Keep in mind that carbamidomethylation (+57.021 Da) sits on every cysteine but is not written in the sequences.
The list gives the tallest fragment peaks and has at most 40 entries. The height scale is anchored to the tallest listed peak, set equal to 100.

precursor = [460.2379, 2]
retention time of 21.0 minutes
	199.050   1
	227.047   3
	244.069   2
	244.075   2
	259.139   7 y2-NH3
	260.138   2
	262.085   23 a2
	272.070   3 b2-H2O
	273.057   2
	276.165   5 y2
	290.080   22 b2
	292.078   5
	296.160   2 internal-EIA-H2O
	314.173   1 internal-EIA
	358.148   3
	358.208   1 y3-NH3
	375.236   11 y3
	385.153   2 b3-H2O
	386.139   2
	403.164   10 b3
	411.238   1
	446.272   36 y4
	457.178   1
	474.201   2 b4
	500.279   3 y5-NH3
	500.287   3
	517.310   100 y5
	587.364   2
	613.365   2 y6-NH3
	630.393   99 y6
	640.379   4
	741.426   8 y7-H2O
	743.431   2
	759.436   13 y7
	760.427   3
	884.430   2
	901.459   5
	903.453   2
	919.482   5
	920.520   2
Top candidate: CEIAAVTR, probability 0.99
Mods: only the fixed ones
Calculated mass: 918.4593 Da
Precursor mass error: +2.1 ppm
Matched intensity: 87%
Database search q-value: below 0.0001
Observed mass: 918.461 Da

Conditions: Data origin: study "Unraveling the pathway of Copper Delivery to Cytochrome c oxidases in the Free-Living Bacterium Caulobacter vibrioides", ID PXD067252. The sample derives from Caulobacter vibrioides NA1000. Sample details: strain: NA1000; material: whole cells. For digestion, trypsin was used. Acquired on timsTOF Pro.